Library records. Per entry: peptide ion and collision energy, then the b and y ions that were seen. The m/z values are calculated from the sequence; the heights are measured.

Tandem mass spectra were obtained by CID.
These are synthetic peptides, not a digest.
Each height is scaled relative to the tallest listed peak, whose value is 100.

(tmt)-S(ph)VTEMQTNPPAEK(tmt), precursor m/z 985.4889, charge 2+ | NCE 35
[376.276,15] <y1>
[397.169,2] <b1>
[505.318,8] <y2>
[557.309,1] <y8^2+>
[576.355,4] <y3>
[673.408,34] <y4>
[726.327,5] <b4>
[737.874,1] <y11^2+>
[770.461,100] <y5>
[787.408,1] <y12^2+>
[857.368,9] <b5>
[884.504,11] <y6>
[1086.474,2] <b7>
[1113.610,5] <y8>
[1200.517,26] <b8>
[1244.651,10] <y9>
[1297.570,1] <b9>
[1373.693,3] <y10>
[1465.660,2] <b11>
[1474.741,3] <y11>
[1573.809,2] <y12>
[1594.702,3] <b12>

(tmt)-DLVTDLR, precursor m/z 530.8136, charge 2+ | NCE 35
[175.119,43] <y1>
[288.203,54] <y2>
[345.197,43] <b1>
[358.719,8] <y6^2+>
[403.230,2] <y3>
[458.281,26] <b2>
[504.278,16] <y4>
[557.350,34] <b3>
[603.346,9] <y5>
[658.397,11] <b4>
[716.430,45] <y6>
[773.424,100] <b5>
[886.508,39] <b6>

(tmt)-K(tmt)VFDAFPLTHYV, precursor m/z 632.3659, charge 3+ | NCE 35
[281.150,6] <y2>
[294.218,3] <b1^2+>
[316.674,2] <y5^2+>
[343.752,2] <b2^2+>
[365.200,2] <y6^2+>
[417.286,2] <b3^2+>
[418.208,10] <y3>
[438.734,1] <y7^2+>
[474.800,38] <b4^2+>
[510.318,13] <b5^2+>
[519.256,10] <y4>
[531.766,4] <y9^2+>
[583.852,97] <b6^2+>
[587.428,12] <b1>
[605.301,22] <y10^2+>
[654.835,1] <y11^2+>
[688.921,44] <b8^2+>
[729.393,7] <y6>
[739.445,100] <b9^2+>
[807.974,22] <b10^2+>
[833.565,3] <b3>
[876.461,1] <y7>
[889.506,3] <b11^2+>
[947.499,6] <y8>
[948.592,3] <b4>
[1019.629,1] <b5>
[1166.697,4] <b6>

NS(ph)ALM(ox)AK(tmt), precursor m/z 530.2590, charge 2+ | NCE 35
[282.049,5] <b2>
[353.086,11] <b3>
[354.220,10] <y4^2+>
[376.276,100] <y1>
[389.738,8] <y5^2+>
[447.313,62] <y2>
[466.170,40] <b4>
[473.238,48] <y6^2+>
[594.348,56] <y3>
[613.205,21] <b5>
[684.242,12] <b6>
[707.432,20] <y4>
[778.469,6] <y5>

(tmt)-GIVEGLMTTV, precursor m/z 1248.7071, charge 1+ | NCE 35
[400.276,13] <b2>
[499.344,21] <b3>
[628.387,48] <b4>
[685.408,51] <b5>
[798.492,100] <b6>
[929.533,100] <b7>
[1030.580,69] <b8>
[1131.628,36] <b9>

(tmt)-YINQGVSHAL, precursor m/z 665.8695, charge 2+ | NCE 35
[340.198,5] <y3>
[393.234,2] <b1>
[427.230,8] <y4>
[506.318,3] <b2>
[564.804,58] <b8^2+>
[583.320,2] <y6>
[600.322,100] <b9^2+>
[620.361,3] <b3>
[748.419,5] <b4>
[805.441,8] <b5>
[825.421,2] <y8>
[904.509,36] <b6>
[938.505,1] <y9>
[991.541,29] <b7>

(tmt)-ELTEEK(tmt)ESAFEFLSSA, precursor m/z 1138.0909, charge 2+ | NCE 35
[359.213,3] <b1>
[377.203,12] <y4>
[472.297,3] <b2>
[524.271,1] <y5>
[653.314,2] <y6>
[702.387,6] <b4>
[702.885,6] <b8^2+>
[738.403,11] <b9^2+>
[787.401,6] <y12^2+>
[800.383,3] <y7>
[811.938,18] <b10^2+>
[831.430,11] <b5>
[851.922,16] <y13^2+>
[871.420,3] <y8>
[876.459,64] <b11^2+>
[902.446,2] <y14^2+>
[949.993,100] <b12^2+>
[958.452,2] <y9>
[1006.535,92] <b13^2+>
[1050.051,46] <b14^2+>
[1087.494,2] <y10>
[1093.567,28] <b15^2+>
[1188.688,5] <b6>
[1317.730,6] <b7>
[1404.762,3] <b8>
[1444.752,4] <y11>
[1475.799,2] <b9>
[1573.795,4] <y12>
[1622.868,6] <b10>
[1702.837,2] <y13>
[1751.910,4] <b11>
[1803.885,2] <y14>
[1898.979,2] <b12>
[1916.969,3] <y15>